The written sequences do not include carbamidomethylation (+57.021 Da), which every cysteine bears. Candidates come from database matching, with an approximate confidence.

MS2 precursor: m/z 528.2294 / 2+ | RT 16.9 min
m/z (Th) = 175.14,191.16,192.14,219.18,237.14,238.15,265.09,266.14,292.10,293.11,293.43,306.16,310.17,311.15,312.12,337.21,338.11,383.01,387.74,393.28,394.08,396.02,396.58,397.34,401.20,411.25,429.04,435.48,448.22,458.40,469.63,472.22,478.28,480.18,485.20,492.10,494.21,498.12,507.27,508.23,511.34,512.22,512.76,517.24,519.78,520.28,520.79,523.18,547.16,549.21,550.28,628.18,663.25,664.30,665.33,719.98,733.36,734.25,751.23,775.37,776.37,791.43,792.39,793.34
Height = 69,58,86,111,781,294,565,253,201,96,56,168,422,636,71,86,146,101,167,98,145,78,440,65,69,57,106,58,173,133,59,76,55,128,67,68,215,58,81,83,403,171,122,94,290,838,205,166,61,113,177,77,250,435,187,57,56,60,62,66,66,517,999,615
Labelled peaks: 175.14 [y1], 237.14 [a2], 265.09 [b2], 306.16 [y2], 393.28 [b3], 396.58 [y7²⁺], 492.10 [y4], 507.27 [b4], 547.16 [b5-NH3], 549.21 [y5], 663.25 [y6], 733.36 [b7-NH3], 791.43 [y7]
Call: TYQNGGEMR
Est. probability: 0.99
Runners-up: none found
Molecular formula: C42H66N14O16S
Precursor error: -5.6 ppm
Explained intensity: 26%
Backbone bonds with an ion: 6 of 8
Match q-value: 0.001
Protein: CSC1/OSCA1-like cytosolic domain-containing protein (AB1Y20_010460, A0AB34IPL9)
Location: 170-178
Taxon: Prymnesium parvum
Measured neutral mass: 1054.444 Da
Order not fixed by the main ion series: T1-Y2, G6-E7

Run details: Derived from Prymnesium parvum. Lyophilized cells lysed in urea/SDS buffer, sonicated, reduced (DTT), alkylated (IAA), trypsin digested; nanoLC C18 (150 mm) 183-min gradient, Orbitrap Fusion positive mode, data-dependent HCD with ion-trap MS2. Conditions of this sample: strain: 12B1; material: lyophilized cell pellet; extract: tryptic peptides (urea/SDS lysate). Proteolysis was carried out with trypsin. Fragmentation was carried out by CID, with Orbitrap Fusion as the instrument. Fragment tolerance: 0.5 m/z.